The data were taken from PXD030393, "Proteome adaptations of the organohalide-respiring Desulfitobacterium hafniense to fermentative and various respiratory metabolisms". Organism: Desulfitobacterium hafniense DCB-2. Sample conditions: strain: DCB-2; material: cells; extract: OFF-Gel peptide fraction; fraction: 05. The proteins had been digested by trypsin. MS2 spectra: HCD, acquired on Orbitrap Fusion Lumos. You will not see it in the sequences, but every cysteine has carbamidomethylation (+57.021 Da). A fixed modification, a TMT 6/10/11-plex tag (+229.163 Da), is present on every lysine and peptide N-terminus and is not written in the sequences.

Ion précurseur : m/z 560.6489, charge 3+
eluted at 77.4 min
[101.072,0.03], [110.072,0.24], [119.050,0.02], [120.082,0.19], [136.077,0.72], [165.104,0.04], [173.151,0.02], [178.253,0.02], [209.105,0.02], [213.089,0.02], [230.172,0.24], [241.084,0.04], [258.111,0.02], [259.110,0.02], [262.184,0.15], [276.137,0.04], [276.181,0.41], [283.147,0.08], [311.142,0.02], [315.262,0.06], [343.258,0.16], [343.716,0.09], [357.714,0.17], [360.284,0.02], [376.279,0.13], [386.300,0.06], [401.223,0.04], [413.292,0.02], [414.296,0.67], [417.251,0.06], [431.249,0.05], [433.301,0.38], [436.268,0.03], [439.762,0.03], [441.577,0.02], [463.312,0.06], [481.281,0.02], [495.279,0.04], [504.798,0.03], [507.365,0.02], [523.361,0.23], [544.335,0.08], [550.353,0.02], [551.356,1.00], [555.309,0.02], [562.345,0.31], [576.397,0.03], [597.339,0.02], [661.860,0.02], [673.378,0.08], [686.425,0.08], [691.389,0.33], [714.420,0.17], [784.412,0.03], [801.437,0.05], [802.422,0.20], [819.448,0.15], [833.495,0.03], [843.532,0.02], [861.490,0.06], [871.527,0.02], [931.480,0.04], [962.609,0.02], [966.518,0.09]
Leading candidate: LAHYFQEEGK - 0.99
Intensity explained: 88%
Bond coverage: 9 of 9
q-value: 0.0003
Precursor neutral mass: 1678.925 Da
Order taken from the database: none
Fragment matches: imm Q = 101.072, imm H = 110.072, imm F = 120.082, imm Y = 136.077, internal AH = 209.105, cleaved tag = 230.172, internal QE = 258.111, internal FQ = 276.137, b3^2 = 276.181, internal YF-28 = 283.147, internal YF = 311.142, a1 = 315.262, b1 = 343.258, b4^2 = 357.714, y1 = 376.279, a2 = 386.300, y5-18^2 = 401.223, b2 = 414.296, b5^2 = 431.249, y2 = 433.301, b6^2 = 495.279, a3 = 523.361, y3-18 = 544.335, b3 = 551.356, y3 = 562.345, y4-18 = 673.378, a4 = 686.425, y4 = 691.389, b4 = 714.420, y5-18 = 801.437, y5-17 = 802.422, y5 = 819.448, a5 = 833.495, b5 = 861.490, y6 = 966.518